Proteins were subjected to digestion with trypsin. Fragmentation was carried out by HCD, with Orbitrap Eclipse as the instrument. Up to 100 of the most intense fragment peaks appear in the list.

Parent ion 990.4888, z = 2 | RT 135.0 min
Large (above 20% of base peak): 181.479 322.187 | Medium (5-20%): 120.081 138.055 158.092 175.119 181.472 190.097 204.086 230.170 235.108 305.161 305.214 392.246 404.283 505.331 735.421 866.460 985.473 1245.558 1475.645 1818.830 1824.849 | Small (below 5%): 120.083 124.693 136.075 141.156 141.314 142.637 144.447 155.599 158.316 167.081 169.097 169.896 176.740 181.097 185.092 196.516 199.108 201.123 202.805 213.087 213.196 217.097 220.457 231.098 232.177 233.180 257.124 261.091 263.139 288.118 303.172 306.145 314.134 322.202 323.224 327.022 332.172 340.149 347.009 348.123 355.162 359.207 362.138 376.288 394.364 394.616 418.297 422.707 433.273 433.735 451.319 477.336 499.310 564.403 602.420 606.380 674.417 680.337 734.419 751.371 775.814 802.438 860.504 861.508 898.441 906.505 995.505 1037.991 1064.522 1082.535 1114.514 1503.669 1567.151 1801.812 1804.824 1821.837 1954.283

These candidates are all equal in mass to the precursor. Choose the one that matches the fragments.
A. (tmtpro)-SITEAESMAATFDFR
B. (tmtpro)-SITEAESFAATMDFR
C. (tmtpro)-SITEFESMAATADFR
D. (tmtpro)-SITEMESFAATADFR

Which one? D, (tmtpro)-SITEMESFAATADFR.

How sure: high, 99%
Fragment matches: imm F at 120.081, y(1)-NH3+ at 158.092, y(1)+ at 175.119, internal TE-H2O at 213.087, internal SF-H2O at 217.097, internal TE at 231.098, internal SF at 235.108, internal EM at 261.091, internal TAD at 288.118, y(2)-NH3+ at 305.161, intact tag at 305.214, internal SFA at 306.145, y(2)+ at 322.187, internal MES at 348.123, internal TEM at 362.138, b(1)+ at 392.246, a(2)+ at 477.336, b(2)+ at 505.331, b(3)+ at 606.380, y(6)+ at 680.337, b(4)+ at 735.421, y(7)+ at 751.371, b(5)+ at 866.460, y(8)+ at 898.441, y(9)+ at 985.473, b(6)+ at 995.505, b(7)-H2O+ at 1064.522, b(7)+ at 1082.535, y(10)+ at 1114.514, y(11)+ at 1245.558, y(13)+ at 1475.645